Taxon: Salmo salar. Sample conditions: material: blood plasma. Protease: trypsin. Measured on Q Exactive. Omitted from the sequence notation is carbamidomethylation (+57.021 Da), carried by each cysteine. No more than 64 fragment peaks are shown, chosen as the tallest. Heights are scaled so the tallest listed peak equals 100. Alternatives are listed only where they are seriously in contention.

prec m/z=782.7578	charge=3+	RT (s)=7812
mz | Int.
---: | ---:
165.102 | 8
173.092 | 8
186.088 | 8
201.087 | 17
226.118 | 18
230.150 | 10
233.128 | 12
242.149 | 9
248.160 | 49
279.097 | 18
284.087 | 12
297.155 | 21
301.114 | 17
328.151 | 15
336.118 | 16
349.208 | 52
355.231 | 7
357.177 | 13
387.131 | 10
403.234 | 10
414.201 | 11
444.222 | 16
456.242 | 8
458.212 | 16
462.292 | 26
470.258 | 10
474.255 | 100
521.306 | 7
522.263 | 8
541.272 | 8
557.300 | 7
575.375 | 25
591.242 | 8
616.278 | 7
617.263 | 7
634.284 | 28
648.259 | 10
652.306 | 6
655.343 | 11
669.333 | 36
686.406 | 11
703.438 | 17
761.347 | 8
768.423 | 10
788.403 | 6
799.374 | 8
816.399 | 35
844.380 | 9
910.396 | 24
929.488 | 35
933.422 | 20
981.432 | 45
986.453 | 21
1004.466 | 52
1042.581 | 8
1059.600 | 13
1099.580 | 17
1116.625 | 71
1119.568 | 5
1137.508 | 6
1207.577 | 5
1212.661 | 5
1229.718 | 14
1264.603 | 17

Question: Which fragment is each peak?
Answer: 230.150 -> y2-H2O, 248.160 -> y2, 301.114 -> GQD internal, 349.208 -> y3, 355.231 -> LQL internal, 357.177 -> QDL internal, 462.292 -> y4, 470.258 -> DLQL internal, 575.375 -> y5, 591.242 -> PYSQD internal, 686.406 -> y6-NH3, 703.438 -> y6, 761.347 -> b7, 844.380 -> b8-H2O, 933.422 -> b9, 986.453 -> b10-H2O, 1004.466 -> b10, 1042.581 -> y9-NH3, 1059.600 -> y9, 1116.625 -> y10, 1229.718 -> y11

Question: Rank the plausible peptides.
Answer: LGPYSQDTAALLGQDLQLLTTK
ID confidence: very strong
Probably co-isolated: FPQPAQFIYDGVAEFCPETK, 3+, precursor 782.04. Ions: 474.255 -> y4, 634.284 -> y5, 669.333 -> b6, 816.399 -> b7, 910.396 -> y7, 929.488 -> b8, 981.432 -> y8, 1207.577 -> b10, 1264.603 -> b11